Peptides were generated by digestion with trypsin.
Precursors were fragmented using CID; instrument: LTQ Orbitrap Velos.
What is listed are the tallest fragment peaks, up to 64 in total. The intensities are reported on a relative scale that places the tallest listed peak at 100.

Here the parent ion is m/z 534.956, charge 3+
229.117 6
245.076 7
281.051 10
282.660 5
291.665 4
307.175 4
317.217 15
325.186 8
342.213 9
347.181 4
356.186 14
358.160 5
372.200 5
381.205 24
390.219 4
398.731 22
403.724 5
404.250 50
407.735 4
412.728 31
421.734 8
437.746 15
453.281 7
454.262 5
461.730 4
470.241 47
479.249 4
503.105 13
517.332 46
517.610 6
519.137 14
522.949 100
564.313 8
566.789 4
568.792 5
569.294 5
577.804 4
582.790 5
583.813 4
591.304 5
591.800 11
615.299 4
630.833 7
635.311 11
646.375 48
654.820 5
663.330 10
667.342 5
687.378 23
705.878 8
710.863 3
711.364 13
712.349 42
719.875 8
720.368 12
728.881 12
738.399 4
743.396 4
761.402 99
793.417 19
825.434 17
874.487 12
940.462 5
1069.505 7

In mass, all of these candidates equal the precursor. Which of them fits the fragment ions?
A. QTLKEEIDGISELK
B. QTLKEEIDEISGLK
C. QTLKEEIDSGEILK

Candidate B.

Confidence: 99%
Assignments:
761.402 y7
404.250 y4
646.375 y6
470.241 b8-18^2+
517.332 y5
712.349 b6-17
412.728 b7-18^2+
381.205 y7^2+
687.378 y12^2+
825.434 b7-17
317.217 y3
437.746 y8^2+
356.186 b6-18^2+
711.364 b6-18
874.487 y8
728.881 b13^2+
720.368 b13-17^2+
635.311 b11-17^2+
591.800 b10-17^2+
663.330 b12-18^2+
719.875 b13-18^2+
325.186 b3-18
421.734 b7^2+
630.833 y11^2+
453.281 b4-18
245.076 DE internal
1069.505 b9-17
229.117 ID internal
591.304 b10-18^2+
372.200 y7-18^2+
358.160 EID internal
454.262 b4-17
940.462 b8-17
743.396 y7-18
566.789 y10^2+
291.665 b5-18^2+
479.249 b8^2+